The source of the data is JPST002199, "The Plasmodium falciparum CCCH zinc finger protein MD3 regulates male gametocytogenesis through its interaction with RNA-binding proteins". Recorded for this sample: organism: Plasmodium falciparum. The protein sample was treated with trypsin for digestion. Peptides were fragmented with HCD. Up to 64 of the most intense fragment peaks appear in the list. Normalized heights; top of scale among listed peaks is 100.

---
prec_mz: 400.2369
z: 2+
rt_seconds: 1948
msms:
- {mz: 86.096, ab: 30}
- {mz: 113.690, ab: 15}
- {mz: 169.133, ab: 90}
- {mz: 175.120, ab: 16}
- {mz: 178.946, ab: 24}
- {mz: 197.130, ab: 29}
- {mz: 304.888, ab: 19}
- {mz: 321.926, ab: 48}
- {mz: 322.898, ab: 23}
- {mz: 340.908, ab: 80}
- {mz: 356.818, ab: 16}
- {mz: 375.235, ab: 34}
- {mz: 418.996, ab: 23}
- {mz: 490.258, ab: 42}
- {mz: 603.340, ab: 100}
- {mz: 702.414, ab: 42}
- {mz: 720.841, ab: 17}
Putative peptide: PVIDVTR (99%)
Mods: none | Molecular formula: C35H62N10O11 | Theoretical neutral mass: 798.4600 Da | Precursor error: -0.9 ppm | Share of listed intensity explained: 59% | Cleavages seen: 5 of 6 | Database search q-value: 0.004 | Cleavage: one end was not made by the enzyme | Order not shown by the fragments: V5-T6
Assignments: immonium L/I 86.096, a2 169.133, y1 175.120, b2 197.130, y3 375.235, y4 490.258, y5 603.340, y6 702.414